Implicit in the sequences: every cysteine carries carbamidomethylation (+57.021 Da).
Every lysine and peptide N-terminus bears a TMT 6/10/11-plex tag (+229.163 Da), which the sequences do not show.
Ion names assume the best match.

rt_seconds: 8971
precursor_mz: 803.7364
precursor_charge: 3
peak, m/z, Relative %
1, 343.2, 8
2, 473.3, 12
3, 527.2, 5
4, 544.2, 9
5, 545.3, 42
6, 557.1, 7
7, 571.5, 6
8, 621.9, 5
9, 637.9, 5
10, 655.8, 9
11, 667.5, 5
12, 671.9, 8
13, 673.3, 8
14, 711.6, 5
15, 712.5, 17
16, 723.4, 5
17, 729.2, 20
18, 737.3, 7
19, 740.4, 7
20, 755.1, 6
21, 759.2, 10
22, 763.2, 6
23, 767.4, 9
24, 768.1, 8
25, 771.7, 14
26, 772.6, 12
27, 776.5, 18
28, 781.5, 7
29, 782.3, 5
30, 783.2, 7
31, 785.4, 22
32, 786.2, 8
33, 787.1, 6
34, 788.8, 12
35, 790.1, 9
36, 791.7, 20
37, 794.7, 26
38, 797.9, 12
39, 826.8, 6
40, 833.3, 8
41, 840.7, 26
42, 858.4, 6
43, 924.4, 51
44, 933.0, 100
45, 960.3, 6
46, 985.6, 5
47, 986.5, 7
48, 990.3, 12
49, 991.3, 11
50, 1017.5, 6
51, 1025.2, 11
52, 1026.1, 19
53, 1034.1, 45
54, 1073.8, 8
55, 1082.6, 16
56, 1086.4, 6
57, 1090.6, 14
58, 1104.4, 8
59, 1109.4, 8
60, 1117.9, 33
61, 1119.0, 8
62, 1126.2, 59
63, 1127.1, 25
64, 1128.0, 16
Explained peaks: -
Match: unidentified
Measured neutral mass: 2408.187 Da

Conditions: In terms of species, the sample is from Rattus norvegicus. Sample details: strain: Han Wistar (RjHan:WI); time: 12 weeks on diet; diet: CDAA and CSAA animals mixed in one TMT plex. The digest was prepared with trypsin. Instrument = Orbitrap Fusion Lumos; fragmentation = CID. Expect fragment mass errors of up to 0.5 m/z.